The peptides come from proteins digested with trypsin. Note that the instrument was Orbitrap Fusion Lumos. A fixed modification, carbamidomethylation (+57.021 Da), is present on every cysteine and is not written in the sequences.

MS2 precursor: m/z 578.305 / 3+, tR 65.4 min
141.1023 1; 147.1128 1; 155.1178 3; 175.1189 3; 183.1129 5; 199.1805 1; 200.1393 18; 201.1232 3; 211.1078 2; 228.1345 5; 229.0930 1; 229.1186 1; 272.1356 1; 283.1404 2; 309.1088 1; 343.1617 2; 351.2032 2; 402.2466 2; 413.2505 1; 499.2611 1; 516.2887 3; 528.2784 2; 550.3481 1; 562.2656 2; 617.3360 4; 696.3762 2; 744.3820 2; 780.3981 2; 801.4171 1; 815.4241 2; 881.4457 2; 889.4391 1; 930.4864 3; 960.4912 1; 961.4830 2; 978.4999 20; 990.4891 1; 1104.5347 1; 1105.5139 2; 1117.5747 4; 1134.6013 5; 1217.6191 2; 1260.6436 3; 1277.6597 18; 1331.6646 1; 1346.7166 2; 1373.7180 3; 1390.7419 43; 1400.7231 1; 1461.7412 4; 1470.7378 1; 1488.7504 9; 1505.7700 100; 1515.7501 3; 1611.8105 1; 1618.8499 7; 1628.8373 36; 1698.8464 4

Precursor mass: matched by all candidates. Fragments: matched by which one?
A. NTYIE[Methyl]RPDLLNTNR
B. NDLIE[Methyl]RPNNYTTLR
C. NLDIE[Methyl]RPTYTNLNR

C, that is, NLDIE[Methyl]RPTYTNLNR.

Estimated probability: 0.85
Matched peaks: 175.1189 [y1]; 402.2466 [y3]; 516.2887 [y4]; 617.3360 [y5]; 780.3981 [y6]; 881.4457 [y7]; 978.4999 [y8]; 1134.6013 [y9]; 1277.6597 [y10]; 1390.7419 [y11]; 1505.7700 [y12]; 1618.8499 [y13]; 228.1345 [b2]; 343.1617 [b3]; 1217.6191 [b10]; 1331.6646 [b11]; 272.1356 [y2-NH3]; 499.2611 [y4-NH3]; 960.4912 [y8-H2O]; 1117.5747 [y9-NH3]; 1260.6436 [y10-NH3]; 1373.7180 [y11-NH3]; 1488.7504 [y12-NH3]; 744.3820 [y12-H2O++]; 801.4171 [y13-NH3++]; 211.1078 [b2-NH3]; 200.1393 [a2]; 201.1232 [int LD-CO]; 229.1186 [int LD]; 413.2505 [int IE[Methyl]R]; 528.2784 [int DIE[Methyl]R]